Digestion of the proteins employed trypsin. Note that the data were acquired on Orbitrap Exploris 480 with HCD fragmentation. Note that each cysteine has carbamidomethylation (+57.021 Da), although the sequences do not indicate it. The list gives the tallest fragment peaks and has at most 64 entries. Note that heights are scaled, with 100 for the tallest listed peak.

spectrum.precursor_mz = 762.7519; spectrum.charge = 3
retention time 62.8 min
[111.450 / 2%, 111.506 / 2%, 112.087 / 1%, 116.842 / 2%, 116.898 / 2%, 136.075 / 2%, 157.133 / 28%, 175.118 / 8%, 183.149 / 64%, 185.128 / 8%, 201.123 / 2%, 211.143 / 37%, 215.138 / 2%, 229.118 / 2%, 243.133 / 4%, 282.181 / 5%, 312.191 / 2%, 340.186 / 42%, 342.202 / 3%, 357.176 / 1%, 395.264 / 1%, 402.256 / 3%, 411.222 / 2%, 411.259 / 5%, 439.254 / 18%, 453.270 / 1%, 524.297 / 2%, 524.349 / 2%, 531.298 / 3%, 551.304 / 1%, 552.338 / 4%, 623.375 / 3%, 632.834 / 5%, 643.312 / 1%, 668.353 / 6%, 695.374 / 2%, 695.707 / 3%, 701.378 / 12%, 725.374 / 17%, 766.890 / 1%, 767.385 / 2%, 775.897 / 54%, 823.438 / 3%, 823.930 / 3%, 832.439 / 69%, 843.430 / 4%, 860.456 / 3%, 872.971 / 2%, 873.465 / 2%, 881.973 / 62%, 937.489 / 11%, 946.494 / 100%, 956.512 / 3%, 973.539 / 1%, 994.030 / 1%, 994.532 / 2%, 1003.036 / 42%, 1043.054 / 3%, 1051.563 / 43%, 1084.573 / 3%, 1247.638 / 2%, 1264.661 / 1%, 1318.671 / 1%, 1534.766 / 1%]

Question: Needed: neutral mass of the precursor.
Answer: Taking the proton mass 1.00728 off the m/z and then multiplying by 3 gives 2285.234 Da.

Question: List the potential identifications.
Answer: ALPLEVLTNAYQISLEEARR
Assignment confidence: firm

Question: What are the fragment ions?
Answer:
112.087: Imm-R-NH3
136.075: Imm-Y
157.133: a2
175.118: y1
183.149: internal LP-CO
185.128: b2
201.123: internal IS
211.143: internal LP
215.138: internal LT
229.118: internal EV
243.133: internal LE
282.181: b3
340.186: internal PLE
342.202: internal LEV
395.264: b4
402.256: y3
439.254: internal PLEV
453.270: internal LPLE
531.298: y4
551.304: y9++
552.338: internal PLEVL
623.375: b6
632.834: y10++
643.312: y5-NH3
668.353: y11++
701.378: y18+++
725.374: y12++
766.890: y13-H2O++
767.385: y13-NH3++
775.897: y13++
823.438: y14-H2O++
823.930: y14-NH3++
832.439: y14++
843.430: y7-NH3
860.456: y7
872.971: y15-H2O++
873.465: y15-NH3++
881.973: y15++
937.489: y16-H2O++
946.494: y16++
956.512: y8-NH3
973.539: y8
994.030: y17-H2O++
994.532: y17-NH3++
1003.036: y17++
1043.054: y18-NH3++
1051.563: y18++
1084.573: y9-NH3
1247.638: y10-NH3
1264.661: y10
1318.671: y11-NH3